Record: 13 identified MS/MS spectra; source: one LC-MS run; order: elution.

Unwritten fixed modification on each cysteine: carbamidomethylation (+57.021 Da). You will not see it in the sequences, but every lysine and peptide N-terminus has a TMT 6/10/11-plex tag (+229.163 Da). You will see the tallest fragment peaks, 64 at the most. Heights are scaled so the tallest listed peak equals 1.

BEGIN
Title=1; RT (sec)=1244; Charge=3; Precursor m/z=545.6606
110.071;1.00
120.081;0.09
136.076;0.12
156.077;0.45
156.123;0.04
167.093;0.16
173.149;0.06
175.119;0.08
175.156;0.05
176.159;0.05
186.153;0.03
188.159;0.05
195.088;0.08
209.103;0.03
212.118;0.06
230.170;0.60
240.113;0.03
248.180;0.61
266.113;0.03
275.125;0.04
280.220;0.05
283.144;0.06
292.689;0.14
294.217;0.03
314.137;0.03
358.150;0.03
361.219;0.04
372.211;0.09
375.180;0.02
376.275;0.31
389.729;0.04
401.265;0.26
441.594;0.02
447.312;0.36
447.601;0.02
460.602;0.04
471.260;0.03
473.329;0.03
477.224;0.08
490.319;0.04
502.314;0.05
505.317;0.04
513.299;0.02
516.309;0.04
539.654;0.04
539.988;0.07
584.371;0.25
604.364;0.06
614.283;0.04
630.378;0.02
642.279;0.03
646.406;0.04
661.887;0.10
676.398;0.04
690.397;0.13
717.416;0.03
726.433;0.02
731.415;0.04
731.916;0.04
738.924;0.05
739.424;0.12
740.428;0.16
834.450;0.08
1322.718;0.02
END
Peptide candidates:
#1 KVDTENNK - 0.90
Mods: only the fixed ones; Elemental formula: C62[13C]12H126N15[15N]3O22; Calculated mass: 1633.9608 Da
Peak assignments: y1 376.275; y2 490.319; y3 604.364; y5 834.450; b1++ 294.217; b3++ 401.265; b5++ 516.309; precursor-H2O+++ 539.654; precursor-NH3+++ 539.988; tag ion 230.170

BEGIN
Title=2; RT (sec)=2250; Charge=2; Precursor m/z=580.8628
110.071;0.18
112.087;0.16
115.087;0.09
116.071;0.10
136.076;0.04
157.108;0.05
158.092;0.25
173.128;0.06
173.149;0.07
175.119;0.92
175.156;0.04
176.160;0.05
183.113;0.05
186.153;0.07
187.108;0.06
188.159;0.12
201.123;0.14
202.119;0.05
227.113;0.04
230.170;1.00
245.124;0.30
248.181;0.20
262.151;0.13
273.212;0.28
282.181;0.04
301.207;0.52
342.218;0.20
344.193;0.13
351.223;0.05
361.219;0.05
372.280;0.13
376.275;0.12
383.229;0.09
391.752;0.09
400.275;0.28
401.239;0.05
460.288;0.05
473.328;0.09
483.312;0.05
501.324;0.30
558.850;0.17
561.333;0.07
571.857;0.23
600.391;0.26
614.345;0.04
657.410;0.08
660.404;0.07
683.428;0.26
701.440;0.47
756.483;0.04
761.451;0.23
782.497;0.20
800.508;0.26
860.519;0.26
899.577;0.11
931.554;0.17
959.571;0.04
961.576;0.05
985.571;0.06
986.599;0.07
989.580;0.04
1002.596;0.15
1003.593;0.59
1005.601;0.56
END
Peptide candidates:
#1 AVTVTVVSR - 0.99
Mods: only the fixed ones; Elemental formula: C48[13C]4H94N13[15N]O15; Calculated mass: 1159.7128 Da
Peak assignments: y1 175.119; y2 262.151; y3 361.219; y4 460.288; y5 561.333; y6 660.404; y7 761.451; y8 860.519; b1 301.207; b2 400.275; b3 501.324; b4 600.391; b5 701.440; b6 800.508; b7 899.577; b8 986.599; y1-H2O 157.108; y1-NH3 158.092; y2-NH3 245.124; y3-NH3 344.193; b3-H2O 483.312; b5-H2O 683.428; b6-H2O 782.497; a1 273.212; a2 372.280; a3 473.328; precursor-H2O++ 571.857; int VT-CO 173.128; int VT-H2O 183.113; int VS 187.108; int VT 201.123; int VTVT 401.239; Imm-R-NH3 112.087; tag ion 230.170

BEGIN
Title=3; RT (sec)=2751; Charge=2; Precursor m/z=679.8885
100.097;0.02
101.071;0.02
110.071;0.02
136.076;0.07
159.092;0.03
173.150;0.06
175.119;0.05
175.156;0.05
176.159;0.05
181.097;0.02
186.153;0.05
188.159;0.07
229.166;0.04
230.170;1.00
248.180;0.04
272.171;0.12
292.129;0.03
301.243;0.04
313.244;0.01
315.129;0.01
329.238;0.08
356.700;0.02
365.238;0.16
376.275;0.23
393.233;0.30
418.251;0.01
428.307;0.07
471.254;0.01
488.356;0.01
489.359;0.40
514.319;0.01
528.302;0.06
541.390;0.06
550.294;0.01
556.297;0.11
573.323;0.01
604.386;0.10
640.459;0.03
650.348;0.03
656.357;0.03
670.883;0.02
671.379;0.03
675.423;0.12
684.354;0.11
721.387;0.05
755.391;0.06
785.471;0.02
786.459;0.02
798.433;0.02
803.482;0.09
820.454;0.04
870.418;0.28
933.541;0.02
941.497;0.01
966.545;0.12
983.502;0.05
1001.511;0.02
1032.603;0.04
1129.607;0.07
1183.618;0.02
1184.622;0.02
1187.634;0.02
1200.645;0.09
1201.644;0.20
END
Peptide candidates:
#1 YYQADLK - 0.99
Mods: only the fixed ones; Elemental formula: C58[13C]8H101N11[15N]2O17; Calculated mass: 1357.7647 Da
Peak assignments: y1 376.275; y2 489.359; y3 604.386; y4 675.423; y5 803.482; y6 966.545; b1 393.233; b2 556.297; b3 684.354; b4 755.391; b5 870.418; b6 983.502; y5-H2O 785.471; y5-NH3 786.459; a1 365.238; a2 528.302; a3 656.357; precursor-H2O++ 670.883; precursor-NH3++ 671.379; int YQ 292.129; int QAD 315.129; Imm-Q 101.071; Imm-Y 136.076; tag ion 230.170

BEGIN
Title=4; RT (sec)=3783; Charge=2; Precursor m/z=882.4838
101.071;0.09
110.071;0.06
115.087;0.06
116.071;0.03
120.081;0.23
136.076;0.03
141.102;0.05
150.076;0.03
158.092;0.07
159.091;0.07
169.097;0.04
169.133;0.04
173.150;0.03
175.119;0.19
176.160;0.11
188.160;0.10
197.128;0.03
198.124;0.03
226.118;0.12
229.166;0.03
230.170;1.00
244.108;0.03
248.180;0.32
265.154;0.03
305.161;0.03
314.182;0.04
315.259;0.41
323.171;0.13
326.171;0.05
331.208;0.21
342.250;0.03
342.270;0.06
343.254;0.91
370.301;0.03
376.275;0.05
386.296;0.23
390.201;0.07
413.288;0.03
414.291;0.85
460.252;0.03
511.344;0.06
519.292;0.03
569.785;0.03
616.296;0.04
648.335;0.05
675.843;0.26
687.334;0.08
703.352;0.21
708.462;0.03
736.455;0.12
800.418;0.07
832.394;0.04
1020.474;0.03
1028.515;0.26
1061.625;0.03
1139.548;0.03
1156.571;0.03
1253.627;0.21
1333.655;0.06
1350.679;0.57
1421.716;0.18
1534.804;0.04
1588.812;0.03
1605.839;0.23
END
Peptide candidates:
#1 LAPPQPVEGWEGVR - 0.99
Mods: only the fixed ones; Elemental formula: C78[13C]4H127N20[15N]O22; Calculated mass: 1762.9569 Da
Peak assignments: y1 175.119; y3 331.208; y4 460.252; y6 703.352; y7 832.394; y9 1028.515; y10 1156.571; y11 1253.627; y12 1350.679; y12++ 675.843; y13 1421.716; b1 343.254; b2 414.291; b3 511.344; b5 736.455; b8 1061.625; y1-NH3 158.092; y3-NH3 314.182; y10-NH3 1139.548; y10-H2O++ 569.785; y12-NH3 1333.655; a1 315.259; a2 386.296; a5 708.462; int AP-CO 141.102; int AP 169.097; int PV-CO 169.133; int PV 197.128; int PQ-CO 198.124; int PQ 226.118; int GW 244.108; int PPQ 323.171; int PVE 326.171; int PPQPV 519.292; int PPQPVE 648.335; Imm-Q 101.071; Imm-W 159.091; tag ion 230.170

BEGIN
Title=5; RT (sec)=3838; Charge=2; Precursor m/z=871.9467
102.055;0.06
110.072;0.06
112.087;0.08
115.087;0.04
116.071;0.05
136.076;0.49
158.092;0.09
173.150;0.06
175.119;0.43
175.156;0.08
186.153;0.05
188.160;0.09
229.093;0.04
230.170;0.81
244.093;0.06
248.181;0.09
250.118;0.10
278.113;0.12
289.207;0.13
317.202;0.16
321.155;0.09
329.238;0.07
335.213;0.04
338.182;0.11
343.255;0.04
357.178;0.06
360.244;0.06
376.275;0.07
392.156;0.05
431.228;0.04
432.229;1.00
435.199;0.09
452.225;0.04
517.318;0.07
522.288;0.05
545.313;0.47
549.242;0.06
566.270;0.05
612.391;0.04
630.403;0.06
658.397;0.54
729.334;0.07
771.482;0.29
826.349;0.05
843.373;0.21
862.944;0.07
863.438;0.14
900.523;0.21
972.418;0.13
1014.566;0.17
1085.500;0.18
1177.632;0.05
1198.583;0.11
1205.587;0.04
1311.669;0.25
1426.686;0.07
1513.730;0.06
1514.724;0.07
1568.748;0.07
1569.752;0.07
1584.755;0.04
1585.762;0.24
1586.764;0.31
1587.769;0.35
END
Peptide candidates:
#1 SDLLLENYNNYR - 0.99
Mods: only the fixed ones; Elemental formula: C74[13C]4H120N19[15N]O25; Calculated mass: 1741.8838 Da
Peak assignments: y1 175.119; y2 338.182; y3 452.225; y4 566.270; y5 729.334; y6 843.373; y7 972.418; y8 1085.500; y9 1198.583; y10 1311.669; y11 1426.686; b1 317.202; b2 432.229; b3 545.313; b4 658.397; b5 771.482; b6 900.523; b7 1014.566; b8 1177.632; y1-NH3 158.092; y2-NH3 321.155; y3-NH3 435.199; y4-NH3 549.242; y6-NH3 826.349; a1 289.207; a3 517.318; a4 630.403; precursor-H2O++ 862.944; precursor-NH3++ 863.438; int NN 229.093; int EN 244.093; int NY-CO 250.118; int NY 278.113; int LEN 357.178; int NYN 392.156; Imm-E 102.055; Imm-R-NH3 112.087; Imm-Y 136.076; tag ion 230.170

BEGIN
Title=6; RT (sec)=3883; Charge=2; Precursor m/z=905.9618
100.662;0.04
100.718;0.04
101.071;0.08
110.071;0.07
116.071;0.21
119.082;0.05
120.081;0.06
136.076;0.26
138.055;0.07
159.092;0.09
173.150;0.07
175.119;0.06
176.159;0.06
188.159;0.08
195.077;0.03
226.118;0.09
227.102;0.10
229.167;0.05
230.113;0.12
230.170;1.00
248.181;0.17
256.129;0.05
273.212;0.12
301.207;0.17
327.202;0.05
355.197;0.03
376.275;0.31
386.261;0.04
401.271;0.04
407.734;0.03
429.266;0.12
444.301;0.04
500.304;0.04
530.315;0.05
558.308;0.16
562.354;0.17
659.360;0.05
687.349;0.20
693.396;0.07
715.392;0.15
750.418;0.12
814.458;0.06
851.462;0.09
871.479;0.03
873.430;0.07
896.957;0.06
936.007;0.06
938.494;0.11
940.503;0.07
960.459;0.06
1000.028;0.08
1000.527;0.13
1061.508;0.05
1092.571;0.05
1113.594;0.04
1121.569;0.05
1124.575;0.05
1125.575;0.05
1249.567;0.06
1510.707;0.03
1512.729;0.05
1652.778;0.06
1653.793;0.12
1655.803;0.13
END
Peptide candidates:
#1 AQEEWSTGMWK - 0.99
Mods: only the fixed ones; Elemental formula: C76[13C]8H125N17[15N]2O23S; Calculated mass: 1809.9126 Da
Peak assignments: y1 376.275; y2 562.354; y3 693.396; y4 750.418; y5 851.462; y6 938.494; y7 1124.575; y10 1510.707; b1 301.207; b2 429.266; b3 558.308; b4 687.349; b5 873.430; b6 960.459; b7 1061.508; b9 1249.567; a1 273.212; a2 401.271; a3 530.315; a4 659.360; precursor-H2O++ 896.957; Imm-Q 101.071; Imm-W 159.092; tag ion 230.170; y7 M+1 1125.575

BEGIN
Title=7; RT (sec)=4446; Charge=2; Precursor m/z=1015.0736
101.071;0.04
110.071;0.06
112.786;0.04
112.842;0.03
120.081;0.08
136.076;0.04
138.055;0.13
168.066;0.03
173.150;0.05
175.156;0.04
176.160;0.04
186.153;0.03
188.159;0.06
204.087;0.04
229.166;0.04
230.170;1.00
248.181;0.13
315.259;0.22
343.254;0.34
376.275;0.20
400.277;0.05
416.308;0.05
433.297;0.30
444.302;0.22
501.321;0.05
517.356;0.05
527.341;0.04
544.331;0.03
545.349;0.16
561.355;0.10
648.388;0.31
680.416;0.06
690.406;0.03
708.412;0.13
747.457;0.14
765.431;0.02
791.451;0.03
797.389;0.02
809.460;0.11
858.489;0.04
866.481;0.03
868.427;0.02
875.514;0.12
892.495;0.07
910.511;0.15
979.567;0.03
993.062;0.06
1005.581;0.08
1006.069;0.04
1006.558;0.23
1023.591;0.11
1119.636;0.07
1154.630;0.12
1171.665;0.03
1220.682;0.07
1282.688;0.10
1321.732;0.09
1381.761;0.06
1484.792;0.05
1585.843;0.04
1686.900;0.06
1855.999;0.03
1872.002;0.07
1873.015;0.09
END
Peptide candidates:
#1 LTTYTTLMQVSQGK - 0.99
Mods: only the fixed ones; Elemental formula: C84[13C]8H155N19[15N]2O27S; Calculated mass: 2028.1331 Da
Peak assignments: y1 376.275; y2 433.297; y3 561.355; y4 648.388; y5 747.457; y6 875.514; y7 1006.558; y8 1119.636; y9 1220.682; y10 1321.732; y11 1484.792; y12 1585.843; y13 1686.900; b1 343.254; b2 444.302; b3 545.349; b4 708.412; b5 809.460; b6 910.511; b7 1023.591; b8 1154.630; b9 1282.688; b10 1381.761; y3-NH3 544.331; y6-NH3 858.489; b3-H2O 527.341; b4-H2O 690.406; b5-H2O 791.451; b6-H2O 892.495; b7-H2O 1005.581; a1 315.259; a2 416.308; a3 517.356; a4 680.416; precursor-H2O++ 1006.069; Imm-Q 101.071; Imm-Y 136.076; tag ion 230.170

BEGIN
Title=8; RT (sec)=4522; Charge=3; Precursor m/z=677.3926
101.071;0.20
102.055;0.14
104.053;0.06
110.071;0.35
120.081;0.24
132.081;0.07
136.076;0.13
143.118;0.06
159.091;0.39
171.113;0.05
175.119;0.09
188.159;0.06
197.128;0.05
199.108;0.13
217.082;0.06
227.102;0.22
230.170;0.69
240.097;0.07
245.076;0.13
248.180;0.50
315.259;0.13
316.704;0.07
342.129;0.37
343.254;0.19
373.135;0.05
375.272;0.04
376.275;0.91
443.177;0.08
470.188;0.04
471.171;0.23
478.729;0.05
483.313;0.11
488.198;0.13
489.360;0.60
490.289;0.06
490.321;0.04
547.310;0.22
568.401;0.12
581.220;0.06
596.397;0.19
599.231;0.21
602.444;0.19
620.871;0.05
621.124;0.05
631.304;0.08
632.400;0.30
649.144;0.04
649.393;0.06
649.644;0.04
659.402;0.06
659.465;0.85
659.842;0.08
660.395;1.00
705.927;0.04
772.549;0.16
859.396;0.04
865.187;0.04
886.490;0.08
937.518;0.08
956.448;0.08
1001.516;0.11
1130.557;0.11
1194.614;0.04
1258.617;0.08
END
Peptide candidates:
#1 IM[Oxidation]GIPEDEQIGLLK - 0.99
Mods: oxidation on M2; Elemental formula: C85[13C]8H158N18[15N]2O27S; Calculated mass: 2029.1535 Da
Peak assignments: y1 376.275; y2 489.360; y3 602.444; y4 659.465; y5 772.549; b1 343.254; b2 490.289; b3 547.310; b4 660.395; b6 886.490; b7 1001.516; b8 1130.557; b9 1258.617; b3-CH4SO 483.313; b4-CH4SO 596.397; b7-CH4SO 937.518; b9-CH4SO 1194.614; a1 315.259; a4 632.400; int GI-CO 143.118; int GI 171.113; int PE-CO 199.108; int ED-CO 217.082; int PE 227.102; int ED 245.076; int PED 342.129; int DEQ 373.135; int PEDE 471.171; int PEDEQ 599.231; Imm-Q 101.071; Imm-E 102.055; Imm-M 104.053; tag ion 230.170

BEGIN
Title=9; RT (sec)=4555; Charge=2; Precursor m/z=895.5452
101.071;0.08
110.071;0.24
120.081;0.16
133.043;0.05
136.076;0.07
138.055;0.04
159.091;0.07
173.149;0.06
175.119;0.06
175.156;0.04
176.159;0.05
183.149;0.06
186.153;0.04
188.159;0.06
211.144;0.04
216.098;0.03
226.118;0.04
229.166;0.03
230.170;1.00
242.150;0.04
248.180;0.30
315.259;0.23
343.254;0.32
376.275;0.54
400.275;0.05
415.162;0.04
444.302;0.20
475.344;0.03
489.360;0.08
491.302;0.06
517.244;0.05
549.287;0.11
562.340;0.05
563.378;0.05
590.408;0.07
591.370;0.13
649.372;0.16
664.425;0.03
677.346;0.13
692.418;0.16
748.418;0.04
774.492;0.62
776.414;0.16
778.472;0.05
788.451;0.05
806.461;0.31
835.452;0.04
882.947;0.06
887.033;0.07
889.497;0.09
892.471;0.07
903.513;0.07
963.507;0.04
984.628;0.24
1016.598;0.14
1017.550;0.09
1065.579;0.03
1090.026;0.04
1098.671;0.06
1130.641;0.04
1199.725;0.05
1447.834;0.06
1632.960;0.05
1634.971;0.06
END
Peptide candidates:
#1 ITFTNPLPSTLK - 0.99
Mods: only the fixed ones; Elemental formula: C78[13C]8H142N16[15N]2O22; Calculated mass: 1789.0755 Da
Peak assignments: y1 376.275; y2 489.360; y3 590.408; y5 774.492; y7 984.628; y8 1098.671; y9 1199.725; y11 1447.834; b1 343.254; b2 444.302; b3 591.370; b4 692.418; b5 806.461; b6 903.513; b7 1016.598; b5-H2O 788.451; a1 315.259; a3 563.378; a4 664.425; precursor-NH3++ 887.033; int PL-CO 183.149; int PL 211.144; int TN 216.098; Imm-F 120.081; tag ion 230.170

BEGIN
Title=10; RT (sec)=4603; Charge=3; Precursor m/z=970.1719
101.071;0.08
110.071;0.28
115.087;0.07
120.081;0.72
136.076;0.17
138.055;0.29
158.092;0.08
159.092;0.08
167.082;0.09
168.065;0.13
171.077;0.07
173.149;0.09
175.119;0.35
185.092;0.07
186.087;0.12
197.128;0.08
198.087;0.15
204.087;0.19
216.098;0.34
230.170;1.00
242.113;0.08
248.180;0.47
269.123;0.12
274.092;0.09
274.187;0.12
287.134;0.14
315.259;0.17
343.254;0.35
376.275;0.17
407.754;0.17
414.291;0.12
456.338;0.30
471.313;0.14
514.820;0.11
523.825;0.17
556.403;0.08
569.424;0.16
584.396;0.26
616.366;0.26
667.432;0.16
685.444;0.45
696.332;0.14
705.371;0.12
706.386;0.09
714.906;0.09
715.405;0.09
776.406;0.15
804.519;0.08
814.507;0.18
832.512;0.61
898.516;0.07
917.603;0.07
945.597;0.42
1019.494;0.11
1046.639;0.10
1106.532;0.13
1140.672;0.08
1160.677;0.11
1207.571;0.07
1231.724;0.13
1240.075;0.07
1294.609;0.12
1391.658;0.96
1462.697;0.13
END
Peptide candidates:
#1 LAGLTFITNANTAPSTSNEACTAVVR - 0.99
Mods: only the fixed ones; Elemental formula: C121[13C]4H207N34[15N]O42S; Calculated mass: 2907.4963 Da
Peak assignments: y1 175.119; y2 274.187; y6 705.371; y7 776.406; y9 1019.494; y10 1106.532; y11 1207.571; y12 1294.609; y13 1391.658; y13++ 696.332; y14 1462.697; b1 343.254; b2 414.291; b3 471.313; b4 584.396; b5 685.444; b6 832.512; b7 945.597; b8 1046.639; b9 1160.677; b10 1231.724; y1-NH3 158.092; b5-H2O 667.432; b6-H2O 814.507; a1 315.259; a4 556.403; a6 804.519; a7 917.603; int PS-H2O 167.082; int PS 185.092; int NA 186.087; int TN-H2O 198.087; int TN 216.098; int TNA-H2O 269.123; int TNA 287.134; Imm-F 120.081; tag ion 230.170

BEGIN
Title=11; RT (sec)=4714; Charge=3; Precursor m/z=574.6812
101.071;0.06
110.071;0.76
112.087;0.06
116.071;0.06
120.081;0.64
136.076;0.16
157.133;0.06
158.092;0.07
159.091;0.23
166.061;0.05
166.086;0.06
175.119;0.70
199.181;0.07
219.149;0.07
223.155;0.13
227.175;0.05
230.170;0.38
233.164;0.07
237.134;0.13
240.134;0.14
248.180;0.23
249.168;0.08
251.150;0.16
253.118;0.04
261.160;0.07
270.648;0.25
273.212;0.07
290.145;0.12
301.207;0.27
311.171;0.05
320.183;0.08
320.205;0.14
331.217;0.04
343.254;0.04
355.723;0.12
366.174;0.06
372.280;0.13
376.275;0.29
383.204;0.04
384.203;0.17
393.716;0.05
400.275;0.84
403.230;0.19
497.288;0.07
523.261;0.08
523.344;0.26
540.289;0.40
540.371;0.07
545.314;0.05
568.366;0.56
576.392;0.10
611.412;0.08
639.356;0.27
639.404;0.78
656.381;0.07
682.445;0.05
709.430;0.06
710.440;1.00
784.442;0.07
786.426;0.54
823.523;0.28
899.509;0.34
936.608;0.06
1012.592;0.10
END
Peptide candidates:
#1 AVPAAALLFVHIDR - 0.99
Mods: only the fixed ones; Elemental formula: C78[13C]4H133N20[15N]O19; Calculated mass: 1721.0191 Da
Peak assignments: y1 175.119; y2 290.145; y3 403.230; y4 540.289; y4++ 270.648; y5 639.356; y5++ 320.183; y6 786.426; y6++ 393.716; y7 899.509; y8 1012.592; b1 301.207; b2 400.275; b4 568.366; b5 639.404; b6 710.440; b7 823.523; b8 936.608; y1-NH3 158.092; y4-NH3 523.261; a1 273.212; a2 372.280; a4 540.371; a5 611.412; a6 682.445; int LL-CO 199.181; int HI-CO 223.155; int LL 227.175; int LF-CO 233.164; int VH 237.134; int PAA 240.134; int HI 251.150; int LF 261.160; int PAAA 311.171; int HID 366.174; int FVH 384.203; int LFVH 497.288; Imm-H 110.071; Imm-R-NH3 112.087; Imm-F 120.081; tag ion 230.170

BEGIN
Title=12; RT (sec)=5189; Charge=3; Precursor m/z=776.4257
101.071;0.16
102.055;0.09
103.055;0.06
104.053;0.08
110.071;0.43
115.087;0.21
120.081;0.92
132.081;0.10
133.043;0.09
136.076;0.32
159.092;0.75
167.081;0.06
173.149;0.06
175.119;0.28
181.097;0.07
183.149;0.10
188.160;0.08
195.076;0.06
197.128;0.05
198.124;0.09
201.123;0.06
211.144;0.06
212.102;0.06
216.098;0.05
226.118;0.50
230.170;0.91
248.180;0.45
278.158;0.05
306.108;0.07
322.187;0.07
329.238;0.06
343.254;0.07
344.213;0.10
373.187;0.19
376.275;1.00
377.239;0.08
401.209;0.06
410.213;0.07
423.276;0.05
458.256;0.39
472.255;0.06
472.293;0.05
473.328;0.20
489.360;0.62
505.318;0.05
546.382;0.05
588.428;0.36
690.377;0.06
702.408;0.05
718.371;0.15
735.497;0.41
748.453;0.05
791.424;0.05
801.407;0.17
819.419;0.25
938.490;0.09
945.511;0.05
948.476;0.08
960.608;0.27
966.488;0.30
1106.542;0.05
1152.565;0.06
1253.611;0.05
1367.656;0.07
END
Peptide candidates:
#1 NNPYTFWTNPQFVIK - 0.99
Mods: only the fixed ones; Elemental formula: C106[13C]8H165N23[15N]2O27; Calculated mass: 2326.2516 Da
Peak assignments: y1 376.275; y2 489.360; y3 588.428; y4 735.497; y6 960.608; b1 344.213; b2 458.256; b4 718.371; b5 819.419; b6 966.488; b7 1152.565; b8 1253.611; b9 1367.656; y6-NH3++ 472.293; b5-H2O 801.407; b6-H2O 948.476; a4 690.377; a5 791.424; a6 938.490; int PQ-CO 198.124; int NP 212.102; int TN 216.098; int PQ 226.118; int PQF 373.187; int PQFV 472.255; Imm-Q 101.071; Imm-F 120.081; Imm-Y 136.076; Imm-W 159.092; tag ion 230.170

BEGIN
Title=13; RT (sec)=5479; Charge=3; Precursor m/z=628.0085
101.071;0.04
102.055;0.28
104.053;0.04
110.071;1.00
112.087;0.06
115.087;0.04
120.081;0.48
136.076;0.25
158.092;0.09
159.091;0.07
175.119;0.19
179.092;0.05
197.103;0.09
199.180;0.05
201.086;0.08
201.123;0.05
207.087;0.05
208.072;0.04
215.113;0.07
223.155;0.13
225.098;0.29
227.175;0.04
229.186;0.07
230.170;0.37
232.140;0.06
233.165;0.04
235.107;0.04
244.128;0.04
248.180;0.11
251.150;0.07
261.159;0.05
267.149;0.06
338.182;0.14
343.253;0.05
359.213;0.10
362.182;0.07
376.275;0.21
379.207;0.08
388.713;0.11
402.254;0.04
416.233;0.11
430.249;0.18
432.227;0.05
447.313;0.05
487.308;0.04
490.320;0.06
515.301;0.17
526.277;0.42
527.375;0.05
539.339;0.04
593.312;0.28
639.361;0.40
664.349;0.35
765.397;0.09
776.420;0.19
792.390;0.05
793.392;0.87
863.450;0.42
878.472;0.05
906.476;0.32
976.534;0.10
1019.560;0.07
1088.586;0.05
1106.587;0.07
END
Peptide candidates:
#1 EAYAELISHIFFGR - 0.99
Mods: only the fixed ones; Elemental formula: C86[13C]4H133N20[15N]O23; Calculated mass: 1880.9988 Da
Peak assignments: y1 175.119; y2 232.140; y3 379.207; y4 526.277; y5 639.361; y6 776.420; y6++ 388.713; y7 863.450; y7++ 432.227; y8 976.534; b1 359.213; b2 430.249; b3 593.312; b4 664.349; b5 793.392; b6 906.476; b7 1019.560; b8 1106.587; y1-NH3 158.092; y2-NH3 215.113; y3-NH3 362.182; b8-H2O 1088.586; a2 402.254; a5 765.397; int SH-CO 197.103; int LI-CO 199.180; int AE 201.086; int IS 201.123; int SH-H2O 207.087; int HI-CO 223.155; int SH 225.098; int LI 227.175; int IF-CO 233.165; int AY 235.107; int HI 251.150; int IF 261.159; int ISH 338.182; Imm-E 102.055; Imm-H 110.071; Imm-R-NH3 112.087; Imm-F 120.081; Imm-Y 136.076; tag ion 230.170

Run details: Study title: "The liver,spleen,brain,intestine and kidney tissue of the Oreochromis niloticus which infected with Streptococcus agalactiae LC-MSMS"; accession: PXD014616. The material is from Oreochromis niloticus niloticus. Proteolysis was carried out with trypsin. Instrument: Q Exactive (fragmentation by HCD).